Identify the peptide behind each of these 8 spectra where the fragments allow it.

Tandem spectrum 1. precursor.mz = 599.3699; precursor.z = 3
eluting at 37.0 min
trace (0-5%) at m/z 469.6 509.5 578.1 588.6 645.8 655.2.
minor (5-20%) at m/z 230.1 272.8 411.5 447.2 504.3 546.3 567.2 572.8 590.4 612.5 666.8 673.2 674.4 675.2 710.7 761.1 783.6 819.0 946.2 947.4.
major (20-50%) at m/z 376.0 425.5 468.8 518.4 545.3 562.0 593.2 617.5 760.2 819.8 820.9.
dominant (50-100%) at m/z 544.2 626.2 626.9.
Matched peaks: none made
Likeliest peptide: unassigned

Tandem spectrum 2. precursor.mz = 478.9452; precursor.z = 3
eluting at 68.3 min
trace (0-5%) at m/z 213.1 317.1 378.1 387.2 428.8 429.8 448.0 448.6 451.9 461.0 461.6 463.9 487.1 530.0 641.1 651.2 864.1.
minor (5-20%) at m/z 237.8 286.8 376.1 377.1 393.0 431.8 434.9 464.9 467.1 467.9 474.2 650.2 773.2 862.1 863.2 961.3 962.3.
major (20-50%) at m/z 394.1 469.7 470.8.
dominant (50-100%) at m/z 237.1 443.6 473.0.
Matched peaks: none made
Likeliest peptide: no confident match

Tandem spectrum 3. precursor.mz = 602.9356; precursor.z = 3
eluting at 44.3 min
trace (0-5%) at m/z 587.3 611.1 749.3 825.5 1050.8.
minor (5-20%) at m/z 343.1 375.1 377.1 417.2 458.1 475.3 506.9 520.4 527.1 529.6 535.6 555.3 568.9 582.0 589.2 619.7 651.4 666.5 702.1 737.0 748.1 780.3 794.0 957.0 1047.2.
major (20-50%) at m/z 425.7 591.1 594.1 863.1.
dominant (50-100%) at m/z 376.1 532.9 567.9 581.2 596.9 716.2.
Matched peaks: none made
Likeliest peptide: not identified

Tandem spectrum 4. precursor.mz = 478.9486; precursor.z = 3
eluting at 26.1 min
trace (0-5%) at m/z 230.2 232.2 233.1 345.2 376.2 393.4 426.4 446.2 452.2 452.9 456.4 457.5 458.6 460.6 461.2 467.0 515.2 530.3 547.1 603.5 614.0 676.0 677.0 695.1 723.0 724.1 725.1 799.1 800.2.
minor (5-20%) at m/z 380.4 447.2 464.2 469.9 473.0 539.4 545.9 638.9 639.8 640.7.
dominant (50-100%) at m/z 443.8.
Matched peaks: 380.4 y4^2; 545.9 y7^2; 376.2 y1; 452.2 b6^2; 446.2 b2; 345.2 b1
Likeliest peptide: [TMT6plex]-DTTEQVRK[TMT6plex]
Conf.: likely, 65%

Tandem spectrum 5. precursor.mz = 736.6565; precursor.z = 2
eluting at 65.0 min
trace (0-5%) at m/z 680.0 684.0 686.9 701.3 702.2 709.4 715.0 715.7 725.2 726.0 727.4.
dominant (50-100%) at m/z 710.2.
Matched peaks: none made
Likeliest peptide: no reliable match

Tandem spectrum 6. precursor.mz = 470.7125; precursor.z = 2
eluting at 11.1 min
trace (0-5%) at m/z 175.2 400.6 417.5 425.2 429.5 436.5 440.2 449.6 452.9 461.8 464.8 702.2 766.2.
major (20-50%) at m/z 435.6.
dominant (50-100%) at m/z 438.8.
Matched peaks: none made
Likeliest peptide: no reliable match

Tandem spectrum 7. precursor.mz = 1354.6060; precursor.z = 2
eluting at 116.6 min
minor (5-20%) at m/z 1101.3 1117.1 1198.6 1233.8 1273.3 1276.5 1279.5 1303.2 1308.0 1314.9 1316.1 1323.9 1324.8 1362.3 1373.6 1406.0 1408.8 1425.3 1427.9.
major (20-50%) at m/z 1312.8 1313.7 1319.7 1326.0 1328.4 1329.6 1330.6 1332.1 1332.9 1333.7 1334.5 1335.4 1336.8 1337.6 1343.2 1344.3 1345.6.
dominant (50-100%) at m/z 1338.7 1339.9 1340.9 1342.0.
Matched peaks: none made
Likeliest peptide: unknown

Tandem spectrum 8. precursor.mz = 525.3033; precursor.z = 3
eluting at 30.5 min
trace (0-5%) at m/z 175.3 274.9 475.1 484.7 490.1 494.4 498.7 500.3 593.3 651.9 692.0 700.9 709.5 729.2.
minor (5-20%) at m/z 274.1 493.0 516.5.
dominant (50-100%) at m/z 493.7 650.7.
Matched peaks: 650.7 b8^2; 274.1 y2; 494.4 y9^2; 500.3 b5^2; 593.3 b7^2
Likeliest peptide: [TMT6plex]-K[TMT6plex]PTVDADDVR
Conf.: likely, 80%

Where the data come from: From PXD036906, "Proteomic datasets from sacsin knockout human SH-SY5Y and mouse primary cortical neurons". Biological source: Mus musculus. The digest was prepared with trypsin. The spectra were recorded with CID fragmentation. The fragment scans are low resolution (about ±0.5 m/z).